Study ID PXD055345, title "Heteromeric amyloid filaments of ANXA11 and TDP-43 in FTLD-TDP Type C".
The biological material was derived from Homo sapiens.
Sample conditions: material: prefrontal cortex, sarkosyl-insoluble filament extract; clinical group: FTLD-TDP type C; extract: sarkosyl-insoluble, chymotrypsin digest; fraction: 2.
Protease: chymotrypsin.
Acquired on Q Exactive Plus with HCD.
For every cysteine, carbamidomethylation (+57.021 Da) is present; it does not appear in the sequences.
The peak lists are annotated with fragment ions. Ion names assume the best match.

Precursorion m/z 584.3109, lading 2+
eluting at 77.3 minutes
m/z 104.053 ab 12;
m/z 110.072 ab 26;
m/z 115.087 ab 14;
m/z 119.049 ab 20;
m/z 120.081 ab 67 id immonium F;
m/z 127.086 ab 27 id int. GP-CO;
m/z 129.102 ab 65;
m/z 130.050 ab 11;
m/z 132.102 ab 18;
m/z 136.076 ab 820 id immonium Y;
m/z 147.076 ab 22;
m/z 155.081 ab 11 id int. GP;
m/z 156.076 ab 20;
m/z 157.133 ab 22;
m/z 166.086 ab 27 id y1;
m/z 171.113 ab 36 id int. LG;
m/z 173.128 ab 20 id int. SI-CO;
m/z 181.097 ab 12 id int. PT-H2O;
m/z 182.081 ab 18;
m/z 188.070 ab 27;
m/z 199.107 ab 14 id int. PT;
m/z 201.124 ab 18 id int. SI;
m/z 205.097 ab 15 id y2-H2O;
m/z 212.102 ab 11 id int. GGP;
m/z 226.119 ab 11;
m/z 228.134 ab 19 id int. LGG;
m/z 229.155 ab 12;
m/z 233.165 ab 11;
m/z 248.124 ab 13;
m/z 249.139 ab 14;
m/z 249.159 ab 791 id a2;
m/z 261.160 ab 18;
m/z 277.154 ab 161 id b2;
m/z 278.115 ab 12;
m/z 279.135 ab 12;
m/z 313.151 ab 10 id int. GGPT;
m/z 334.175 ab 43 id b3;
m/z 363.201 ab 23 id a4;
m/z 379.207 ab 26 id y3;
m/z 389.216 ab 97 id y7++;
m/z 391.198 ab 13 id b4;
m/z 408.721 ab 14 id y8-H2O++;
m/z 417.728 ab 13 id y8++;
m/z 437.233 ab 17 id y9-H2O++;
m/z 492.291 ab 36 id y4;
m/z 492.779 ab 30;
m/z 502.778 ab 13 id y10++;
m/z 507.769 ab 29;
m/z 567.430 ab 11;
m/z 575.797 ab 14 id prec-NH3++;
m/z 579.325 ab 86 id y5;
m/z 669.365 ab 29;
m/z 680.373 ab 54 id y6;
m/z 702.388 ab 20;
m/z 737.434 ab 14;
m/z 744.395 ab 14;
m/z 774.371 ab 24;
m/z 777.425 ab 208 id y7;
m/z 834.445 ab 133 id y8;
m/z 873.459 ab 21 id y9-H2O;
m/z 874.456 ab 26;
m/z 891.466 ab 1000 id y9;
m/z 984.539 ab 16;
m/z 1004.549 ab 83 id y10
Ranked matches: {"YLGGPTSIRGF": "99%"}
Calculated mass: 1166.6084 Da | From protein: Sorting and assembly machinery component 50 homolog (SAMM50, Q9Y512) | Neutral mass: 1166.607 Da | Order taken from the database: R9-G10